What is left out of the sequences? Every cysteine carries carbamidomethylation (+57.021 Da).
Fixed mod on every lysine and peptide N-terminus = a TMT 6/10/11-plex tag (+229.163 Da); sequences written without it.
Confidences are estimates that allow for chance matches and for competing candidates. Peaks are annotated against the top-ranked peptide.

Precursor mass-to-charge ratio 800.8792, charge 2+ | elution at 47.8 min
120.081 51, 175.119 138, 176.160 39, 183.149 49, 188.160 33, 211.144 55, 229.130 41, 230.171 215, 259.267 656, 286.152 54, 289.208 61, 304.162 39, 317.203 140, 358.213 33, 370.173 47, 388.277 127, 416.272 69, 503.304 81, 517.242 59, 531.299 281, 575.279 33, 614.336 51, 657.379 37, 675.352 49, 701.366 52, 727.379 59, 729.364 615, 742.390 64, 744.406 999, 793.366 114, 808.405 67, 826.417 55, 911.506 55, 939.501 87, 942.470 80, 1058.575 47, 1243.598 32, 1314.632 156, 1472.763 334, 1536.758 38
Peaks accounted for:
* 175.119 = y1+ +R
* 304.162 = y2+ +E
* 808.405 = y6+
* 317.203 = b1+ +S
* 416.272 = b2+ +V
* 531.299 = b3+ +D
* 793.366 = b5+ +M(+15.99)D
* 286.152 = y2-H2O+
* 744.406 = y6-CH4SO+
* 614.336 = b4-CH4SO+
* 729.364 = b5-CH4SO+
* 826.417 = b6-CH4SO+
* 939.501 = b7-CH4SO+
* 289.208 = a1+
* 388.277 = a2+
* 503.304 = a3+
* 358.213 = int. PIF
* 120.081 = imm. F
* 230.171 = tag ion
ID: SVDM(+15.99)DPIFM(+15.99)ER
Confidence: 99%
Mods: oxidation on M4 and oxidation on M9 | Matched intensity: 62% | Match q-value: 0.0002 | Source protein: Glutamate-1-semialdehyde 2,1-aminomutase (hemL, P30949) | Organism: Bacillus subtilis | Observed mass: 1599.744 Da | Order not shown by the fragments: M4-D5, P6-M9

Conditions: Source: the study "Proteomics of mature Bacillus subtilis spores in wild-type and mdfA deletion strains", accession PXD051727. The sample was taken from Bacillus subtilis PY79. The sample: strain: PY79; material: mature spores; extract: high pH reversed-phase peptide fraction; fraction: 1. Protease: trypsin. Acquisition was done on Orbitrap Fusion.